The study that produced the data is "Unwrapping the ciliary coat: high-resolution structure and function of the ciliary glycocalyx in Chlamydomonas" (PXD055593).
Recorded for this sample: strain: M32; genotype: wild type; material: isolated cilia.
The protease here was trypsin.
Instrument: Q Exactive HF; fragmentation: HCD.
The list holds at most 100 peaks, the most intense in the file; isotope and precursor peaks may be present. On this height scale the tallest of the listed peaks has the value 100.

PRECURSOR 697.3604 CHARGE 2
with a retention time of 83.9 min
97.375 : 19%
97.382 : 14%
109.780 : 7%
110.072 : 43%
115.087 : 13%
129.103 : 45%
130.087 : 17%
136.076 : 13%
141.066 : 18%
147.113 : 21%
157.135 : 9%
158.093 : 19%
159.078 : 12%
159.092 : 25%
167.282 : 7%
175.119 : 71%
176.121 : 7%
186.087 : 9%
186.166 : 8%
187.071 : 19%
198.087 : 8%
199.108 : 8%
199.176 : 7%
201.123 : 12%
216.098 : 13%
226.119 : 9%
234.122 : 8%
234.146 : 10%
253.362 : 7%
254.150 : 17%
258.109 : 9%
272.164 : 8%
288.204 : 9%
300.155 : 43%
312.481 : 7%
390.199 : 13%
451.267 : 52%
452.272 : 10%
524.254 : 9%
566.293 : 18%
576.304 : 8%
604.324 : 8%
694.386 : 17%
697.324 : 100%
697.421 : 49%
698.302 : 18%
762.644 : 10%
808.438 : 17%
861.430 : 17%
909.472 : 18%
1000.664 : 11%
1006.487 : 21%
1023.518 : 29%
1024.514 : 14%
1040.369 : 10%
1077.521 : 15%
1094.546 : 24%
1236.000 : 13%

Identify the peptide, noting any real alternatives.
ADLANTNKDYLR, probability 0.99

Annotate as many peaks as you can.
| m/z | ion |
|---|---|
| 136.08 | Y immonium |
| 158.09 | y1-NH3 |
| 159.08 | a2 |
| 175.12 | y1 |
| 176.12 | y1 iso1 |
| 186.09 | int. AN |
| 187.07 | b2 |
| 198.09 | int. NT-H2O |
| 216.10 | int. NT |
| 272.16 | a3 |
| 288.20 | y2 |
| 300.16 | b3 |
| 451.27 | y3 |
| 452.27 | y3 iso1 |
| 566.29 | y4 |
| 604.32 | y10++ |
| 694.39 | y5 |
| 808.44 | y6 |
| 909.47 | y7 |
| 1006.49 | y8-NH3 |
| 1023.52 | y8 |
| 1024.51 | y8 iso1 |
| 1077.52 | y9-NH3 |
| 1094.55 | y9 |

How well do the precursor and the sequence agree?
Taking 697.3571 as the calculated m/z, the error equals +4.7 ppm.

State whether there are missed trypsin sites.
The number of missed sites is 1: after K8.

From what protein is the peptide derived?
Uncharacterized protein (CHLRE_18g750047v5, A0A2K3CNK7), residues 4232 to 4243 (shared; other genes: 3).